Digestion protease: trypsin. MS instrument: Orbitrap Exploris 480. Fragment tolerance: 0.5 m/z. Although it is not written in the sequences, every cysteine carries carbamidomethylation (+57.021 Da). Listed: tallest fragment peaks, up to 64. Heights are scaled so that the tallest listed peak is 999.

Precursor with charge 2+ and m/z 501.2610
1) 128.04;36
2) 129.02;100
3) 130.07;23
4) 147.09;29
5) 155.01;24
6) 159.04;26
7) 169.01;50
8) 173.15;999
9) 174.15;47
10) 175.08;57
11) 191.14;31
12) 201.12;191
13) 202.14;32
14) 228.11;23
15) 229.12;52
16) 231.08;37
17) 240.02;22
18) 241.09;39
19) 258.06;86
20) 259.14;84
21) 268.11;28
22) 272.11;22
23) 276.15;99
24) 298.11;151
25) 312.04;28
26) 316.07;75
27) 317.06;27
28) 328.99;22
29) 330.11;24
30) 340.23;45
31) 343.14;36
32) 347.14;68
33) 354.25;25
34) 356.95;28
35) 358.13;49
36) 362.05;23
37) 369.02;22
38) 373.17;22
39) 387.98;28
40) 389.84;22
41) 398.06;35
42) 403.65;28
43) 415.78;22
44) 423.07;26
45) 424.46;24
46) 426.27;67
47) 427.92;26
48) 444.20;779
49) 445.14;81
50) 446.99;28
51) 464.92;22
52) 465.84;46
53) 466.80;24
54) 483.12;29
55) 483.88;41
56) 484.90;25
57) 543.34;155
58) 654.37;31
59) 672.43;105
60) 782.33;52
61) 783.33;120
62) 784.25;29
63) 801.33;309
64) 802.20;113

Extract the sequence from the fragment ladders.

The precursor has m/z 501.2610 and charge 2+, which gives a neutral mass of 1000.507 Da.

y series, C-terminal end first, starting from the mass of water plus a proton (19.018):
y1 147.09: +128.07 = K/Q
y2 276.15: +129.06 = E
y3 347.14: +70.99 = A
y4 444.20: +97.06 = P
y5 543.34: +99.14 = V
y6 672.43: +129.09 = E
y7 801.33: +128.90 = E
Interval from the last y ion to the full peptide (MH+): 200.18 = perhaps A + E, or L/I + S, or T + V (order unknown)

Partial sequence: <200.18>EEVPAE(K/Q).

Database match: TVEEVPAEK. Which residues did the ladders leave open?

- TV: calculated 200.116, observed 200.18
Whole peptide: calculated 1000.508 Da, measured 1000.507.

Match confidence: near certain
Ions assigned:
147.09 y_1+
276.15 y_2+
347.14 y_3+
444.20 y_4+
543.34 y_5+
672.43 y_6+
801.33 y_7+
201.12 b_2+
129.02 y_1-H2O+
258.06 y_2-H2O+
426.27 y_4-H2O+
654.37 y_6-H2O+
783.33 y_7-H2O+
173.15 a_2+
445.14 y_4+ isotope
784.25 y_7-H2O+ isotope
802.20 y_7+ isotope